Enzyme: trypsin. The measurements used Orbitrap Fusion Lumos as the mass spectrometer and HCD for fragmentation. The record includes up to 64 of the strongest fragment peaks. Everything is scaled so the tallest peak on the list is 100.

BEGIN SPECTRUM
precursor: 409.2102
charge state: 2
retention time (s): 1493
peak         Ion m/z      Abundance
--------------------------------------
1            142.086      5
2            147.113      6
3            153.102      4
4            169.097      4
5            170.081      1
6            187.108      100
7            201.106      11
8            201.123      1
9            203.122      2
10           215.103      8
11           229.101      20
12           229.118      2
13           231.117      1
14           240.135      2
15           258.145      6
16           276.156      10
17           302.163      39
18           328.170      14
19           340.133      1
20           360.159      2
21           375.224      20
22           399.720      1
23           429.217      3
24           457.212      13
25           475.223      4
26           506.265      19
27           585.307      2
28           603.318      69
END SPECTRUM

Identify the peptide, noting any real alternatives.
DVPMVEK [confident]

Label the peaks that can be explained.
187.108 [a2], 603.318 [y5], 302.163 [y5^2+], 229.101 [PM internal], 375.224 [y3], 506.265 [y4], 328.170 [VPM internal], 457.212 [PMVE internal], 201.106 [PM-CO internal], 276.156 [y2], 215.103 [b2], 258.145 [y2-H2O], 147.113 [y1], 585.307 [y5-H2O], 229.118 [VE internal], 360.159 [MVE internal], 203.122 [MV-CO internal], 231.117 [MV internal], 201.123 [VE-CO internal]

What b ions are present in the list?
b2.

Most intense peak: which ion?
The ion observed at m/z 187.108 is a2. It represents the first 2 residues (DV), charge 1+, minus CO.